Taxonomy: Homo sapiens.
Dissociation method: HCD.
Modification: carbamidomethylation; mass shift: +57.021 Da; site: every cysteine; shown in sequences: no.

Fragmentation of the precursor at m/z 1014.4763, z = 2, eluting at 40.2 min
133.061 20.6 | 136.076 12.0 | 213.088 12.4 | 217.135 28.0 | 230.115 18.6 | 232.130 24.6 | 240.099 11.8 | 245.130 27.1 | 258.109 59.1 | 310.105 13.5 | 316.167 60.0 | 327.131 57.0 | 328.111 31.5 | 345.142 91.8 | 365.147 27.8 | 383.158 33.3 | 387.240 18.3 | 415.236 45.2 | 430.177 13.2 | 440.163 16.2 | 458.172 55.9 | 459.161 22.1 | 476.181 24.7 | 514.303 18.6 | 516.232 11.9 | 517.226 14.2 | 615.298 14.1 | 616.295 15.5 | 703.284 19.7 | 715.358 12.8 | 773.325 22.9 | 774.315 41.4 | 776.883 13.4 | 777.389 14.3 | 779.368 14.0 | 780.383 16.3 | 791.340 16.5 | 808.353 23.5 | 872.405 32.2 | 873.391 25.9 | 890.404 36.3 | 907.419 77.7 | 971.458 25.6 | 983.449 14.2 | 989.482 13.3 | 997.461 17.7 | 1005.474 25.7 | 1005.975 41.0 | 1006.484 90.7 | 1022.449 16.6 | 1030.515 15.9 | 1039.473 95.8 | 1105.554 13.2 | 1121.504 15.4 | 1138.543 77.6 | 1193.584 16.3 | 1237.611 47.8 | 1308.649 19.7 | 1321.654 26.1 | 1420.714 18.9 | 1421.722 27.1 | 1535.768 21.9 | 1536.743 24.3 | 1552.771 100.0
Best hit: QESMPFAVVGSDKEYQVN
Confidence: near certain, 99%
Mods: none
Molecular formula: C88H134N22O31S
Monoisotopic mass: 2026.9306 Da
Error: +3.7 ppm
Matched intensity: 69%
Backbone bonds with an ion: 9 of 17
Taxon: Homo sapiens
Precursor neutral mass: 2026.938 Da
Residues whose order the peaks leave open: Q1-E2, P5-F6, G10-Q16
Fragment ions: y_14 (1552.771); y_9 (1039.473); b_3 (345.142); prec-H2O^2+2i (1006.484); y_10 (1138.543); internal PFA (316.167); b_2 (258.109); b_3-H2O (327.131); b_4-H2O (458.172); y_11 (1237.611); internal PFAV (415.236); b_7-NH3 (774.315); prec-H2O^2+i (1005.975); b_8 (890.404); b_8-H2O (872.405); internal PF-CO (217.135); internal PF (245.130); b_8-NH3 (873.391); prec-H2O^2 (1005.474); b_4 (476.181); y_2 (232.130); b_7-H2O (773.325); b_4-NH3 (459.161); y_1 (133.061); b_6-NH3 (703.284); y_12 (1308.649); a_2 (230.115); internal PFAVV (514.303); y_9-NH3 (1022.449); b_7 (791.340); y_14^2+i (777.389); y_14^2 (776.883); b_9 (989.482); imm. Y (136.076); b_2-H2O (240.099)